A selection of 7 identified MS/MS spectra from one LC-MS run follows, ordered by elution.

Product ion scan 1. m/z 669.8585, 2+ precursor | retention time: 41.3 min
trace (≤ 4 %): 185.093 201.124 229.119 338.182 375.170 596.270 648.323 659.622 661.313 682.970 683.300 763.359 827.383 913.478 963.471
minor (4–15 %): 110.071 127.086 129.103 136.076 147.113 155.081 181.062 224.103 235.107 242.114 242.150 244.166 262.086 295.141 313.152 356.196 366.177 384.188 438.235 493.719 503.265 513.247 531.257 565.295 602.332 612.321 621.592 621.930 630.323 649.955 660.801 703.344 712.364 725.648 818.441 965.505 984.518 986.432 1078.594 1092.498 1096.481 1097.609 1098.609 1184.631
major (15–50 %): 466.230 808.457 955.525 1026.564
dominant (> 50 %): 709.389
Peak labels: 147.113 is y1, 244.166 is y2, 709.389 is y7, 808.457 is y8, 955.525 is y9, 1026.564 is y10, 1097.609 is y11, 1184.631 is y12, 155.081 is b2, 242.114 is b3, 313.152 is b4, 384.188 is b5, 531.257 is b6, 630.323 is b7, 129.103 is y1-H2O, 224.103 is b3-H2O, 295.141 is b4-H2O, 366.177 is b5-H2O, 513.247 is b6-H2O, 612.321 is b7-H2O, 127.086 is a2, 356.196 is a5, 503.265 is a6, 602.332 is a7, 185.093 is PS internal, 466.230 is PPAAE internal, 1098.609 is y11 13C
Proposed peptides: {"GPSAAFVPPAAEPK": 0.99}

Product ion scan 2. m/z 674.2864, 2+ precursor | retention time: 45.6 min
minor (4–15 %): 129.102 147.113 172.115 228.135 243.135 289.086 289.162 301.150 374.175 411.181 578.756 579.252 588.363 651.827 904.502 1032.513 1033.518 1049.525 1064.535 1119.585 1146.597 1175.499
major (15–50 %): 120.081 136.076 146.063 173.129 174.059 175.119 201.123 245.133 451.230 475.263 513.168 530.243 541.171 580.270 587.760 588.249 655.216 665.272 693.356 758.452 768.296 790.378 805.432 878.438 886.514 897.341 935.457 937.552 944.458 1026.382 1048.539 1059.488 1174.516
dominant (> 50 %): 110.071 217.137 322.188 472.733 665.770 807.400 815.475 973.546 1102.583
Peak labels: 175.119 is y1, 322.188 is y2, 451.230 is y3, 580.270 is y4, 693.356 is y5, 807.400 is y6, 944.458 is y7, 472.733 is y7++, 1059.488 is y8, 530.243 is y8++, 1174.516 is y9, 587.760 is y9++, 174.059 is b1, 289.086 is b2, 541.171 is b4, 655.216 is b5, 768.296 is b6, 897.341 is b7, 1026.382 is b8, 790.378 is y6-NH3, 578.756 is y9-H2O++, 579.252 is y9-NH3++, 146.063 is a1, 665.770 is p-NH3++, 228.135 is NL internal, 243.135 is LE internal, 110.071 is immonium H, 120.081 is immonium F
Proposed peptides: {"(+42.01)-MDDHNLEEFR": 0.99}

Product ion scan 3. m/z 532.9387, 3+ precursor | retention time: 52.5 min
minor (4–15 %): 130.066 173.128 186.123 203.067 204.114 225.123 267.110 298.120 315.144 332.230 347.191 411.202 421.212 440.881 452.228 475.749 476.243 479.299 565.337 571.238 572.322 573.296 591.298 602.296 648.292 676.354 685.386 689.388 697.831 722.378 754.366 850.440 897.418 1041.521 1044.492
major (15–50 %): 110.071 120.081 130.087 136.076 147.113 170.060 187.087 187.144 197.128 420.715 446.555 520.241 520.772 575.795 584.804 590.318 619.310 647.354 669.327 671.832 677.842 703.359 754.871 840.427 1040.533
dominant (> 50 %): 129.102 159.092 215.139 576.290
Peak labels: 147.113 is y1, 347.191 is y3, 476.243 is y4, 703.359 is y6, 840.427 is y7, 420.715 is y7++, 1040.533 is y9, 520.772 is y9++, 584.804 is y10++, 677.842 is y11++, 452.228 is y11+++, 129.102 is y1-H2O, 130.087 is y1-NH3, 130.066 is y2-NH3++, 575.795 is y10-H2O++, 576.290 is y10-NH3++, 669.327 is y11-NH3++, 225.123 is b2-H2O, 411.202 is b3-H2O, 215.139 is a2, 315.144 is WQ internal, 110.071 is immonium H, 159.092 is immonium W
Proposed peptides: {"ELWQSIHNLEAEK": 0.99}

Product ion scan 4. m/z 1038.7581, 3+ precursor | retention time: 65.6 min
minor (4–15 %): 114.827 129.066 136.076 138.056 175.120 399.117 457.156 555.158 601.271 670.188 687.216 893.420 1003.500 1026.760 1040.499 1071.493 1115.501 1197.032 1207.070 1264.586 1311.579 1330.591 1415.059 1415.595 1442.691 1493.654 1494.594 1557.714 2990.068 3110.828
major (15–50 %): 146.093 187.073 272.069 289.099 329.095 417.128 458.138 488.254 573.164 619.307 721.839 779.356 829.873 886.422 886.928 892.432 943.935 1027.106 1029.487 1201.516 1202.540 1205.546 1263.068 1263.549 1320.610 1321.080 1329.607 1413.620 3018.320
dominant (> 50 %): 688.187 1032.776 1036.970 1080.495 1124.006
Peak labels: 175.120 is y1, 488.254 is y4, 619.307 is y5, 892.432 is y7, 1029.487 is y8, 1201.516 is y10, 601.271 is y10++, 1329.607 is y11, 1442.691 is y12, 721.839 is y12++, 1557.714 is y13, 779.356 is y13++, 829.873 is y14++, 886.422 is y15++, 943.935 is y16++, 1036.970 is y17++, 1080.495 is y18++, 1124.006 is y19++, 1205.546 is y20++, 1263.068 is y21++, 1413.620 is y24++, 289.099 is b2, 1311.579 is y11-H2O, 1071.493 is y18-H2O++, 1115.501 is y19-NH3++, 1197.032 is y20-NH3++, 272.069 is b2-NH3, 329.095 is b3-NH3, 457.156 is b4-H2O, 458.138 is b4-NH3, 573.164 is b5-NH3, 687.216 is b6-H2O, 688.187 is b6-NH3, 1032.776 is p-H2O+++, 187.073 is GE internal, 417.128 is GEDD internal, 136.076 is immonium Y, 886.928 is y15++ 13C
Proposed peptides: {"QC(+57.02)GEDDYSSWDLTDLQGDHC(+57.02)IMGQQR": 0.99}

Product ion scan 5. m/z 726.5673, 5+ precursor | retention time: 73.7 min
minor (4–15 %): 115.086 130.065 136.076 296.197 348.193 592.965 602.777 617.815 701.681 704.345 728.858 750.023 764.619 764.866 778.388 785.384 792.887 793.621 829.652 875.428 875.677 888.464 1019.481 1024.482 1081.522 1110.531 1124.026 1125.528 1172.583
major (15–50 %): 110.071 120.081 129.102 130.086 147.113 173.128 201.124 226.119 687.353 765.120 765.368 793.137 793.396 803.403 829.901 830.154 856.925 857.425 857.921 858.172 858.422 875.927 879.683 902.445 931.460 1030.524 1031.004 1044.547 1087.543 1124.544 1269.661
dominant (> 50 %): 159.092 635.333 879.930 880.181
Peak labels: 147.113 is y1, 803.403 is y7, 931.460 is y8, 1044.547 is y9, 1269.661 is y11, 635.333 is y11++, 856.925 is y15++, 1030.524 is y18++, 687.353 is y18+++, 201.124 is b2, 785.384 is b13++, 902.445 is b15++, 701.681 is b18+++, 1087.543 is b19++, 129.102 is y1-H2O, 130.086 is y1-NH3, 296.197 is b3-H2O, 173.128 is a2, 226.119 is PQ internal, 348.193 is SLF internal, 110.071 is immonium H, 120.081 is immonium F, 136.076 is immonium Y, 159.092 is immonium W, 857.425 is y15++ 13C, 857.921 is y15++ 13C2, 858.422 is y15++ 13C3
Proposed peptides: {"ISLFLHNSEVYHEPHIADAWPQLQDHFSAVK": 0.90}

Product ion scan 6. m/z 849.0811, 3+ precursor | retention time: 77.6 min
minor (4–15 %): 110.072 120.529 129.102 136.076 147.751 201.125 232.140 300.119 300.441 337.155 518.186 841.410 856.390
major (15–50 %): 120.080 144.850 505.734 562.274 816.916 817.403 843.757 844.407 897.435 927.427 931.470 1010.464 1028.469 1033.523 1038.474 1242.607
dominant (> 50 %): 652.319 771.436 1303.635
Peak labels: 232.140 is y2, 771.436 is y7, 931.470 is y8, 1303.635 is y12, 652.319 is y12++, 300.119 is b3, 518.186 is b5, 856.390 is b9, 927.427 is b10, 1028.469 is b11, 1242.607 is b13, 1010.464 is b11-H2O, 201.125 is SL internal
Proposed peptides: {"DPSMSPLGAATLTPSSTC(+57.02)PSLIEGR": 0.90}

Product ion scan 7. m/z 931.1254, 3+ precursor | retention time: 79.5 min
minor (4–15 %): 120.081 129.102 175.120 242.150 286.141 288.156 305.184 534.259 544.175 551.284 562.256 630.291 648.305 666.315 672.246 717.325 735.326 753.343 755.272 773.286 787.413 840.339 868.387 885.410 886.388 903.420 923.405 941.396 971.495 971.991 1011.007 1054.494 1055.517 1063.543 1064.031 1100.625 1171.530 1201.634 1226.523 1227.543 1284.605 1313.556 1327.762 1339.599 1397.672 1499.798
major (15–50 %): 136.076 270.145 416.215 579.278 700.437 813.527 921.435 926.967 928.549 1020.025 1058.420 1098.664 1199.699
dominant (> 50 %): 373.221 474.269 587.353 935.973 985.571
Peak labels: 175.120 is y1, 373.221 is y3, 474.269 is y4, 587.353 is y5, 700.437 is y6, 813.527 is y7, 928.549 is y8, 985.571 is y9, 1098.664 is y10, 1199.699 is y11, 1327.762 is y12, 1499.798 is y14, 935.973 is y18++, 971.495 is y19++, 1020.025 is y20++, 1063.543 is y21++, 288.156 is b3, 416.215 is b4, 579.278 is b5, 666.315 is b6, 753.343 is b7, 921.435 is b9, 926.967 is y18-H2O++, 1011.007 is y20-H2O++, 270.145 is b3-H2O, 562.256 is b5-NH3, 648.305 is b6-H2O, 735.326 is b7-H2O, 903.420 is b9-H2O, 551.284 is a5, 242.150 is LQ internal, 286.141 is LGD internal, 136.076 is immonium Y, 971.991 is y19++ 13C
Proposed peptides: {"SSLQYSSPAPGGC(+57.02)GDQTLGDLLLTPTR": 0.99}

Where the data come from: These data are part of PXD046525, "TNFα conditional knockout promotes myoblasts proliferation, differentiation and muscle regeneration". Derived from Mus musculus. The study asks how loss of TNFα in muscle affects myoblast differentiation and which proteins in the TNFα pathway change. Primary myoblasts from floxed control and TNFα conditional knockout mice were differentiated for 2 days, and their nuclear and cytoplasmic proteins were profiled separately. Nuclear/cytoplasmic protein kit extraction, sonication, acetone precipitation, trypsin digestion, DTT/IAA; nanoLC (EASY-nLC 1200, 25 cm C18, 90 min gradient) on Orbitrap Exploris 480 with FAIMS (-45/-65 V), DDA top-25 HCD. Experimental condition: material: primary myoblasts; genotype: floxed control (Tnf flox); time: 2 days differentiation; extract: cytoplasmic protein fraction. For digestion, trypsin was used. Instrument and fragmentation method: Orbitrap Exploris 480, HCD.